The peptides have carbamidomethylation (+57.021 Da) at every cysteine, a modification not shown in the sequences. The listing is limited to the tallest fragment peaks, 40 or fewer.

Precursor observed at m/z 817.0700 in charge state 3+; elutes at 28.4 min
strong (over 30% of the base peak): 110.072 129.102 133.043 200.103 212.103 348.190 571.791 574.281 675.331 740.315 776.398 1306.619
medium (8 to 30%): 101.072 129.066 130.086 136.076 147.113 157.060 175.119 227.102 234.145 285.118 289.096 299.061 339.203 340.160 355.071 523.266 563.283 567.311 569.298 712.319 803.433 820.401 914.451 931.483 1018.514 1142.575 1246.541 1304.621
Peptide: AGCSGLGHPIQLDPNQKTPENSK isolated at M+1
Confidence: 0.90
Intensity explained: 75%
Bond coverage: 12 of 22
Protein: 2'-5'-oligoadenylate synthase 3 (OAS3, Q9Y6K5)
Protein positions: 348-370
Protein's organism: Homo sapiens
Measured neutral mass: 2448.188 Da (M+1 peak)
Assignments: a2 (101.072) | imm H (110.072) | b2 (129.066) | y1-H2O (129.102) | y1-NH3 (130.086) | imm C(cam) (133.043) | y1 (147.113) | int PN (212.103) | int PE (227.102) | y2 (234.145) | b3 (289.096) | int PIQ (339.203) | int PNQ (340.160) | y3 (348.190) | y9++ (523.266) | y10-NH3++ (563.283) | int PIQLD (567.311) | y10++ (571.791) | y5 (574.281) | y6 (675.331) | a8 (712.319) | b8 (740.315) | y7 (803.433) | y8-NH3 (914.451) | y8 (931.483) | y10 (1142.575) | b13 (1306.619)

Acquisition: Sample: Homo sapiens. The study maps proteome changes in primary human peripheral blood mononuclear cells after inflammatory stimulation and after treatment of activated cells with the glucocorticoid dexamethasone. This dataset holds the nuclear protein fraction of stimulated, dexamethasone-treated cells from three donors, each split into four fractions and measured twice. The sample: material: peripheral blood mononuclear cells; treatment: inflammatory stimulation plus dexamethasone; extract: nuclear proteins; method: Q Exactive LC-MS/MS. Enzyme: trypsin. Fragmentation was done with HCD.